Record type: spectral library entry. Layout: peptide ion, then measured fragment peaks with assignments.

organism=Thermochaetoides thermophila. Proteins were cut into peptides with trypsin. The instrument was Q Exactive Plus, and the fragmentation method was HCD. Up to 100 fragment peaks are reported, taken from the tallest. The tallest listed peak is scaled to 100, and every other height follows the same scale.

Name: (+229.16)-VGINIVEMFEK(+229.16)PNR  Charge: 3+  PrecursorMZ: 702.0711
1378.736, 13.3 = y9
1361.728, 10.4 = b10
1279.664, 23.6 = y8
1262.639, 6.3 = y8-NH3
1150.624, 17.7 = y7
1085.626, 12.7 = b8
1044.624, 15.3
1041.616, 14.6
1019.583, 17.1 = y6
1002.549, 6.9 = y6-NH3
974.041, 100.0
973.537, 7.1
965.539, 25.0 = b13²⁺
954.582, 34.3 = b7
938.021, 24.2
928.528, 19.8
894.469, 9.4
894.229, 9.2
888.488, 49.4 = y13²⁺
872.521, 12.1 = y5
859.998, 37.2 = b11²⁺
857.496, 12.9
855.486, 12.0 = y5-NH3
846.937, 9.5
846.519, 6.3
846.439, 6.6
836.942, 10.0
825.538, 20.9 = b6
819.689, 10.1
819.443, 20.6
819.191, 6.9
814.937, 6.5
803.435, 14.1 = y11²⁺
795.424, 18.1
789.429, 6.8
787.491, 8.4
765.419, 8.4 = int MFEK(+229.16)
760.477, 14.1
746.413, 8.3 = y10²⁺
743.470, 15.8 = y4
740.931, 16.9
740.428, 8.1
729.443, 10.3
728.375, 10.0
726.471, 59.2 = b5
698.477, 11.8 = a5
696.397, 38.1 = precursor-NH3³⁺
696.064, 13.6 = precursor-H2O³⁺
690.444, 7.6
689.868, 7.5 = y9²⁺
689.430, 8.4
687.722, 6.3
686.441, 9.0
651.373, 19.7
650.870, 12.9
648.354, 22.0
629.375, 9.9
620.359, 7.0
616.353, 10.9
615.320, 8.9
614.823, 7.2
613.386, 72.6 = b4
576.391, 14.7
575.816, 32.1 = y7²⁺
560.395, 8.8
549.286, 11.1
532.364, 15.0
522.816, 7.0
510.295, 6.9 = y6²⁺
503.266, 9.0
499.343, 19.1 = b3
492.266, 9.2
473.327, 11.4
471.349, 6.2 = a3
463.306, 17.6
447.311, 17.9
441.729, 11.8
433.296, 54.1
413.273, 10.1
386.259, 15.2 = b2
386.214, 24.6 = y3
376.275, 42.2
372.239, 39.3 = y4²⁺
369.187, 14.6 = y3-NH3
365.238, 22.8
363.739, 7.0
329.238, 22.7 = b1
301.243, 18.7 = a1
285.155, 8.7 = int GIN
248.181, 15.4
230.170, 75.8 = intact tag
229.118, 6.6 = int VE
228.134, 6.2 = int IN
175.119, 27.1 = y1
173.466, 19.7
155.081, 6.7
136.075, 6.5
120.081, 54.3 = imm. F
110.071, 6.3
104.053, 6.6 = imm. M
Estimated confidence: high